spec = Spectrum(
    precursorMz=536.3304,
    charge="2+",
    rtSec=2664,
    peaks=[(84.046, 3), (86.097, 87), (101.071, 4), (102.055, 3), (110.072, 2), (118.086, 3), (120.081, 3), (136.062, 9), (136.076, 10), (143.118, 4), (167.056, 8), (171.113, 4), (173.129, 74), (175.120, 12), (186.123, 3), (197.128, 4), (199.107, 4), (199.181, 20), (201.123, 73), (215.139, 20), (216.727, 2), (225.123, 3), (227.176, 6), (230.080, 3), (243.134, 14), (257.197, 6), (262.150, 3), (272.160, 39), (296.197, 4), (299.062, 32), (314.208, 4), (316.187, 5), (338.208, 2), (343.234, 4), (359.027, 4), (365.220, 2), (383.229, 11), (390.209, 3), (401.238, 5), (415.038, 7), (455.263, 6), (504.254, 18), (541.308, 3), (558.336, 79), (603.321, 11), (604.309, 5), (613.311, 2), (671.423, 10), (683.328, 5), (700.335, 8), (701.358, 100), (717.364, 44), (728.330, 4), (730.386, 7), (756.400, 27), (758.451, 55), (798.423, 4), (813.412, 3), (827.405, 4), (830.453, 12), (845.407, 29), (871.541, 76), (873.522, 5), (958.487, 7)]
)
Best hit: TVISLPAKSR (confidence 0.99)
Modifications: none
Mass error: +1.4 ppm
From protein: Zinc finger protein 64 (ZFP64, Q9NTW7)
Position in protein: 122-131
Precursor neutral mass: 1070.646 Da
Assigned peaks: 175.120 is y(1)+ | 262.150 is y(2)+ | 558.336 is y(5)+ | 671.423 is y(6)+ | 758.451 is y(7)+ | 871.541 is y(8)+ | 201.123 is b(2)+ | 314.208 is b(3)+ | 401.238 is b(4)+ | 541.308 is y(5)-NH3+ | 296.197 is b(3)-H2O+ | 383.229 is b(4)-H2O+ | 173.129 is a(2)+ | 86.097 is imm(L/I)

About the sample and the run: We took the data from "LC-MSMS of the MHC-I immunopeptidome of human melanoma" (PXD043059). The analysed material came from Homo sapiens. Recorded for this sample: extract: MHC class I immunoprecipitated peptides. No enzymatic digestion preceded the measurement of these peptides. The mass spectrometer was orbitrap.